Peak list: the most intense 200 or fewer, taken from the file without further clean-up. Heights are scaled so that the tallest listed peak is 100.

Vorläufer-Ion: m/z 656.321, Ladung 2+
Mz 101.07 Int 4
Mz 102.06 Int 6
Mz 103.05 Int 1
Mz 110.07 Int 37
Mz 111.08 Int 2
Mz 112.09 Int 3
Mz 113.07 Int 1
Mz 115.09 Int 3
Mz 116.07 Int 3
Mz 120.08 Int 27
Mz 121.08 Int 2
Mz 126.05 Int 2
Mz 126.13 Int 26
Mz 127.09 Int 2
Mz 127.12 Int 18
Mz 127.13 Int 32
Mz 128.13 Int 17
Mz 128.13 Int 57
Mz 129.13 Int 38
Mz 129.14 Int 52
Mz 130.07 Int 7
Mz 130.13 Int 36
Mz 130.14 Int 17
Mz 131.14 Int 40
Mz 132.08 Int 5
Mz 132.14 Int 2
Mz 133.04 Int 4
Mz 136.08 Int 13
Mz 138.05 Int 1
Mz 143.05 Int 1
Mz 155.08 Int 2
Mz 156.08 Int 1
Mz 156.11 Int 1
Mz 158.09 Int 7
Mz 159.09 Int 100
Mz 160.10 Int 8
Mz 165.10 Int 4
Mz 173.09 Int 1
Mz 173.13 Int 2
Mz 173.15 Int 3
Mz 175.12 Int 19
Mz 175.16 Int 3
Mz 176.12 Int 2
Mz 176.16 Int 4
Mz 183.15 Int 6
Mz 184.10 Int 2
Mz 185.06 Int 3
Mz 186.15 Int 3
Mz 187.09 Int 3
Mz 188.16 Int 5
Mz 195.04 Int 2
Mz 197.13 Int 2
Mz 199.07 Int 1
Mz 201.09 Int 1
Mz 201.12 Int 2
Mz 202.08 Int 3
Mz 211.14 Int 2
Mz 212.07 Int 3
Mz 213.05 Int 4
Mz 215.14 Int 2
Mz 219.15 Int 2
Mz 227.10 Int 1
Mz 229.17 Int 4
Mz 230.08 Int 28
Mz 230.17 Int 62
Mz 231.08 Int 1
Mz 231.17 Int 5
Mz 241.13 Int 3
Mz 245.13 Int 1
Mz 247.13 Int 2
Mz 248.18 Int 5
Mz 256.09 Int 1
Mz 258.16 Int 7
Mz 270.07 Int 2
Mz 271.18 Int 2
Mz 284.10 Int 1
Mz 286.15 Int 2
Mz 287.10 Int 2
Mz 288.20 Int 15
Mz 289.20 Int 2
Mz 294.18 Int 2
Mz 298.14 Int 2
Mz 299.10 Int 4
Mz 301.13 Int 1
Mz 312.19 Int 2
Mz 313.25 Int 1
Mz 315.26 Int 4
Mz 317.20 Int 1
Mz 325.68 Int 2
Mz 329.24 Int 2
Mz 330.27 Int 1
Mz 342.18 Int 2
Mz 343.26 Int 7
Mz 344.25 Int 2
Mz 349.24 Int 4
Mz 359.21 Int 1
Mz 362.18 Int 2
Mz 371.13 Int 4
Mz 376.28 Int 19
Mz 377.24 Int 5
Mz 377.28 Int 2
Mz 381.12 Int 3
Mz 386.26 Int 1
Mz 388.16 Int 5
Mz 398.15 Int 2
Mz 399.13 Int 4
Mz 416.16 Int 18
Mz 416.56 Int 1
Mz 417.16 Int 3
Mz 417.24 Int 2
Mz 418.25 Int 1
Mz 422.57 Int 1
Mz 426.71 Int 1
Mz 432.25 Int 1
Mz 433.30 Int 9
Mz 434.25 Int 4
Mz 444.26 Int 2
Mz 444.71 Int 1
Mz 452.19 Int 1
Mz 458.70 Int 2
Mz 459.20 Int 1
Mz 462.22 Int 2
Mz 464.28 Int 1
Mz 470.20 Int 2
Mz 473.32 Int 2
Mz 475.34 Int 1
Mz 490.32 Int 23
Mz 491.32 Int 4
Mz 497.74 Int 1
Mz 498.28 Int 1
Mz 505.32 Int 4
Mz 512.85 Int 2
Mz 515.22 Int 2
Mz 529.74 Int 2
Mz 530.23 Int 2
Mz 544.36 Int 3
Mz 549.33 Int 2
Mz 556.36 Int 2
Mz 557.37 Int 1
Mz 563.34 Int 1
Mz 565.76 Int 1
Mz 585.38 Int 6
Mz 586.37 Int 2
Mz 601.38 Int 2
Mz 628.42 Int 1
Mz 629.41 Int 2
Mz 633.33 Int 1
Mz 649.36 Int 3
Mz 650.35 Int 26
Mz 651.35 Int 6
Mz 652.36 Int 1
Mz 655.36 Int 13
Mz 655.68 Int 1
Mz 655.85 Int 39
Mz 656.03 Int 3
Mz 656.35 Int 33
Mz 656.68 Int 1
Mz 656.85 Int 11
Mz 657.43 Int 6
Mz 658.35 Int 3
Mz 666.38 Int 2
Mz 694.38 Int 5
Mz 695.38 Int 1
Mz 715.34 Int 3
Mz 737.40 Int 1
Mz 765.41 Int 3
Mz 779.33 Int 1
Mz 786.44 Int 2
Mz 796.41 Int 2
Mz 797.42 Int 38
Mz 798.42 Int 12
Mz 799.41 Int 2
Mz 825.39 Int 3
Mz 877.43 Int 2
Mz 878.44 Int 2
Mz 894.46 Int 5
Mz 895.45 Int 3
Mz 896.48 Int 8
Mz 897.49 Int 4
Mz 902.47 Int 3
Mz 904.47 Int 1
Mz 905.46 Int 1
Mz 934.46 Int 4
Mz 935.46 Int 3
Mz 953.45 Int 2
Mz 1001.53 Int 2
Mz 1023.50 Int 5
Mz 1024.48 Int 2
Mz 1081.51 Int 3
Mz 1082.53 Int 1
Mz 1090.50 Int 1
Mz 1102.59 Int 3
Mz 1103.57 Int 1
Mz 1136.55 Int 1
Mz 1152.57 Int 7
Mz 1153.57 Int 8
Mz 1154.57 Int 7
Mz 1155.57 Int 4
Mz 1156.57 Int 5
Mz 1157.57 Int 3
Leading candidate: DNWVFC[Carbamidomethyl]GGK[TMT6plex] (almost certain)
Elemental formula: C56[13C]4H87N14[15N]O16S | Calculated monoisotopic mass: 1310.6280 Da | Intensity explained: 58% | Precursor neutral mass: 1310.627 Da
Matched peaks: 120.08 imm(F), 121.08 imm(F) M+1, 126.13 tag reporter, 127.12 tag reporter, 127.13 tag reporter, 128.13 tag reporter, 128.13 tag reporter, 129.13 tag reporter, 129.14 tag reporter, 130.13 tag reporter, 130.14 tag reporter, 131.14 tag reporter, 132.14 tag reporter M+1, 133.04 imm(C(cam)), 159.09 imm(W), 160.10 imm(W) M+1, 202.08 a2, 212.07 b2-H2O, 213.05 b2-NH3, 230.08 b2, 230.17 cleaved tag, 231.08 b2 M+1, 231.17 cleaved tag M+1, 258.16 internal-WV-CO, 286.15 internal-WV, 301.13 internal-NW, 325.68 y4++, 376.28 y1, 377.28 y1 M+1, 388.16 a3, 398.15 b3-H2O, 399.13 b3-NH3, 416.16 b3, 417.16 b3 M+1, 433.30 y2, 490.32 y3, 491.32 y3 M+1, 515.22 b4, 650.35 y4, 651.35 y4 M+1, 797.42 y5, 798.42 y5 M+1, 896.48 y6, 897.49 y6 M+1

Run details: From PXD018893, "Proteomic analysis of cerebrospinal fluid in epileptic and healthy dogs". The sample was obtained from Canis lupus familiaris. The digesting enzyme was trypsin. Which instrument? Q Exactive Plus.